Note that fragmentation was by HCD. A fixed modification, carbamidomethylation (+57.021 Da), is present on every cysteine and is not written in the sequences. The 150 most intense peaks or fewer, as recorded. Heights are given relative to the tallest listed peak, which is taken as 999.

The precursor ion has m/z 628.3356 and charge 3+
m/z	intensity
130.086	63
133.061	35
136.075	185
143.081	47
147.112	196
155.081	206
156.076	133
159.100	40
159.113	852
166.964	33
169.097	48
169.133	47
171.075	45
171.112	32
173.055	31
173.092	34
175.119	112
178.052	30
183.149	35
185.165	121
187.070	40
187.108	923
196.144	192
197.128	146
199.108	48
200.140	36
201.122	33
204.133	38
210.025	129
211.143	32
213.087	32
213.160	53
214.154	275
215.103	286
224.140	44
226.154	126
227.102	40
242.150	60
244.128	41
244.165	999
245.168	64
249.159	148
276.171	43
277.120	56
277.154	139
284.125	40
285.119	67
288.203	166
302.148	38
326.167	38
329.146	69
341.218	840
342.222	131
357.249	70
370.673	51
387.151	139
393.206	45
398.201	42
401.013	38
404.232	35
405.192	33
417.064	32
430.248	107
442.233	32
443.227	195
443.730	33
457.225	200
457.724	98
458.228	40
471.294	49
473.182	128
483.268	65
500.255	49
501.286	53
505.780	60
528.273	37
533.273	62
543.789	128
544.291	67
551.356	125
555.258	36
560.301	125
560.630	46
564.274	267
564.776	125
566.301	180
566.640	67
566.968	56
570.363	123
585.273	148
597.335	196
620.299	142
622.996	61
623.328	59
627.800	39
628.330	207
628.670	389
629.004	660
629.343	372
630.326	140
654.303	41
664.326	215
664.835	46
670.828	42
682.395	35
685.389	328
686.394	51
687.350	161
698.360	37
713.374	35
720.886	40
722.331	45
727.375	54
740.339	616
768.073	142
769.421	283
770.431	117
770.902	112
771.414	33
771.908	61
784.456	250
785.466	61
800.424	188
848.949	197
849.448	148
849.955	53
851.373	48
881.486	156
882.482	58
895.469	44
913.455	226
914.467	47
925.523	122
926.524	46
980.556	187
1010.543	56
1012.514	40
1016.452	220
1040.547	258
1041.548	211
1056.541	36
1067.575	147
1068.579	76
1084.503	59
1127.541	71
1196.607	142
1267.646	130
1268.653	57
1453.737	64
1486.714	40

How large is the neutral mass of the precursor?
In daltons, 1881.985, from (m/z − 1.00728) × 3.

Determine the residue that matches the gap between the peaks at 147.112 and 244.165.
A difference of 97.053 is observed; it matches proline (P), residue mass 97.053.

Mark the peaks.
y1+: 147.112
y2+: 244.165
y3+: 357.249
y4+: 471.294
y5+: 570.363
y6+: 685.389
y7+: 784.456
y9+: 1010.543
y9++: 505.780
y10+: 1067.575
y11+: 1196.607
y12+: 1267.646
y15++: 800.424
y16++: 848.949
y16+++: 566.301
b2+: 187.108
y1-NH3+: 130.086
y2-H2O+: 226.154
b2-H2O+: 169.097
a2+: 159.113
int(EGP): 284.125
int(PGF): 302.148
int(DVN): 329.146
int(GFKA): 404.232
int(PGFK): 430.248
int(PGFKA): 501.286
int(PGFKAE): 630.326
y2+ M+1: 245.168
y16+++ M+1: 566.640
y6+ M+1: 686.394
y7+ M+1: 785.466
y16++ M+1: 849.448
y16++ M+2: 849.955
y10+ M+1: 1068.579
y12+ M+1: 1268.653

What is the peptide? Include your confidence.
* SVPGFKAEGPEVDVNLPK	firm, 99%